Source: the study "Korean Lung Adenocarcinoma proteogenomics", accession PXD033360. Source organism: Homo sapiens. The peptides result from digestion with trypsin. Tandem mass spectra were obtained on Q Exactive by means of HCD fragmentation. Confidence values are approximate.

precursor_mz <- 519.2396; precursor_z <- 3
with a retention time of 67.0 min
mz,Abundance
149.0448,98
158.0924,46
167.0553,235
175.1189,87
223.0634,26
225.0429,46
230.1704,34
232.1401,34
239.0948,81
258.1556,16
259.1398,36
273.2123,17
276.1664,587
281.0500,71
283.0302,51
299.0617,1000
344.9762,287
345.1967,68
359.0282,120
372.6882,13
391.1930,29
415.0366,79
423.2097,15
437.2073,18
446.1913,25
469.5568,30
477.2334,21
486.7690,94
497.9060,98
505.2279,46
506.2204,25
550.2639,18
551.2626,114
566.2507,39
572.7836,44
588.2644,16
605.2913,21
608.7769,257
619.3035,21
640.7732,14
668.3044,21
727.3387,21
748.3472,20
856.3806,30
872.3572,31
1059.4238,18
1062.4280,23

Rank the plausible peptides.
1. [+229.1629]-DC[+57.0215]M[+15.9949]RELDDTR (99%)

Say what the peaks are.
y2 276.1664 | parent-64(3+) 497.9060 | y1 175.1189 | b1 345.1967 | y1-17 158.0924 | b2 505.2279 | y2-17 259.1398 | cleaved tag 230.1704 | y3 391.1930 | y4 506.2204 | y5 619.3035 | a2 477.2334 | y6 748.3472 | b3-64 588.2644 | y2-18 258.1556 | b8(2+) 640.7732

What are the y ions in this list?
y1, y2, y3, y4, y5 and y6.

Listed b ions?
b1, b2 and b8.

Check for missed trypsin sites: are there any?
Yes; the enzyme missed 1, after R4.

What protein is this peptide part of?
Myosin-9 (MYH9, P35579), residues 1649 to 1658.